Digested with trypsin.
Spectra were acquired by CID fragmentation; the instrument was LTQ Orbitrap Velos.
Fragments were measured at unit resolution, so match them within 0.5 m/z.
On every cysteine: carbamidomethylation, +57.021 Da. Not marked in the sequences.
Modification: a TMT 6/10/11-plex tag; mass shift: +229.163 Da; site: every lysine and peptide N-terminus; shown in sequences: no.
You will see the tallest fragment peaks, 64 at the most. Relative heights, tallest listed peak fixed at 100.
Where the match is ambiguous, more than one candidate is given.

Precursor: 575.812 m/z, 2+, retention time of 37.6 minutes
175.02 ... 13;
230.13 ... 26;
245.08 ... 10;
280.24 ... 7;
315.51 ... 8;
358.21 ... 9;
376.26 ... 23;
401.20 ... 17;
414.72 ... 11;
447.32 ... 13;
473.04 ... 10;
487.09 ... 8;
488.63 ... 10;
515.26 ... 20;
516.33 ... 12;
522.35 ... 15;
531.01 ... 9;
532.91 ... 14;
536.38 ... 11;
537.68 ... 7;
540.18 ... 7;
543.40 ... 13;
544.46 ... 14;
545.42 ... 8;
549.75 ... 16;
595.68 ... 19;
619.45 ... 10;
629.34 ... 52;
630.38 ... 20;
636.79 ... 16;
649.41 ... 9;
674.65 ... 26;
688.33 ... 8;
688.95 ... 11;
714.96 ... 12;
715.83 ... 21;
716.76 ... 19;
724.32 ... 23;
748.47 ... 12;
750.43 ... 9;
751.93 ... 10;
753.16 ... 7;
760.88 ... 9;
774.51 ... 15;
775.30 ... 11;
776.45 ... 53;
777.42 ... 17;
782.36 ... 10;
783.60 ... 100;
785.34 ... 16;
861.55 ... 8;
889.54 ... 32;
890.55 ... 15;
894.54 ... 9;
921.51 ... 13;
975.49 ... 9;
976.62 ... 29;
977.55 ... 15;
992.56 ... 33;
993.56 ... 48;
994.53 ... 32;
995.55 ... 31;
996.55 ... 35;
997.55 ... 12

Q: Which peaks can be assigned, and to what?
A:
776.45: b5
629.34: b4
889.54: b6
976.62: b7
515.26: b3
630.38: b4 isotope
401.20: b2
777.42: b5 isotope
890.55: b6 isotope
522.35: y4
977.55: b7 isotope
175.02: y1
245.08: y2-NH3
750.43: y6
358.21: y3-NH3
861.55: a6
487.09: a3

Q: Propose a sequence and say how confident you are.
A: GNNNFLSR
Est. probability: 0.99

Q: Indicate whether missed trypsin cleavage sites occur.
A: The peptide contains none.